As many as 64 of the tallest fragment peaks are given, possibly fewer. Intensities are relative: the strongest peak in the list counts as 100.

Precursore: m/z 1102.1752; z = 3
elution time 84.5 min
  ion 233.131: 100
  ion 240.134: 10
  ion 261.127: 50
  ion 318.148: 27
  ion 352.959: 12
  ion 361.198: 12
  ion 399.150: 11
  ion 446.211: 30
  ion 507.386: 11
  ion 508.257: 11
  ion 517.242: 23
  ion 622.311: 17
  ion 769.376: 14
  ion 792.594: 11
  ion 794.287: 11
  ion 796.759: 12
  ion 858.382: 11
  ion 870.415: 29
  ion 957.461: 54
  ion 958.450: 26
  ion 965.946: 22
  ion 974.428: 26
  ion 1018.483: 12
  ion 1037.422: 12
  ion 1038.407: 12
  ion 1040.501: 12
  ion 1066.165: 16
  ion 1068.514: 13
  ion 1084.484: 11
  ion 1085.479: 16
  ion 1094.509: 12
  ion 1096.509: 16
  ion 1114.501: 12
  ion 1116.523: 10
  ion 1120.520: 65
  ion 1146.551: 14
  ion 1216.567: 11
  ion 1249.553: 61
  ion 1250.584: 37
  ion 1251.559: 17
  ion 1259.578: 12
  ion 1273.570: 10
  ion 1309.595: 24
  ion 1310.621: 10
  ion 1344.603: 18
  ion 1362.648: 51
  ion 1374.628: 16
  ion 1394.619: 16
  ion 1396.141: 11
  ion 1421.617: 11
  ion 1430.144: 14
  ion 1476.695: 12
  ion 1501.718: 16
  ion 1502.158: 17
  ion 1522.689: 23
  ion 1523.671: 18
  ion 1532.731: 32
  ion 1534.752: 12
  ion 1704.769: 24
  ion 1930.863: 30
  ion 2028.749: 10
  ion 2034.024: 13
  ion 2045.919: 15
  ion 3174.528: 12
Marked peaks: a(2) = 233.13, y(8) = 1120.52, y(9) = 1249.55, y(7) = 957.46, y(10) = 1362.65, b(2) = 261.13, y(12) = 1532.73, b(4) = 446.21, y(16) = 1930.86, y(6) = 870.42, b(3) = 318.15, y(14) = 1704.77, b(5) = 517.24, y(27)++ = 1522.69, y(16)++ = 965.95, y(4) = 622.31, y(24)++ = 1394.62, b(13) = 1374.63, prec-NH3+++ = 1096.51, y(5) = 769.38, y(25)++ = 1430.14, y(2) = 361.20, b(11)-H2O = 1114.50, b(24)-H2O++ = 1259.58, b(21)-NH3++ = 1084.48, y(3) = 508.26, int PEGD = 399.15, b(9)-NH3 = 858.38, b(13)-CH4SO = 1310.62
Proposed peptide: M[Oxidation]IGQATAADQEKNPEGDGLLEYSTFNFWR [99%]
Modifications: oxidation on M1 | Calculated mass: 3303.5143 Da | Precursor mass error: -3.2 ppm | Explained intensity: 61% | Bonds covered: 16 of 28 | Species: Homo sapiens | Precursor neutral mass: 3303.504 Da | Order not fixed by the main ion series: M1-I2, T6-N13, P14-E15, G16-D17, G18-L19, W28-R29

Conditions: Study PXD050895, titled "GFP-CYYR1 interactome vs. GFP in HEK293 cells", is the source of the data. Organism(s): Homo sapiens. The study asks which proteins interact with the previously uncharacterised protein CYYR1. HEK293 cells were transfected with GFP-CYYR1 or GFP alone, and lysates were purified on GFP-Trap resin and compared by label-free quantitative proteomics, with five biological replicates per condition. Sample conditions: strain: HEK293; material: cell lysate; extract: GFP-Trap affinity pull-down. The digesting enzyme was trypsin. Spectra from Q Exactive HF-X, fragmentation method HCD.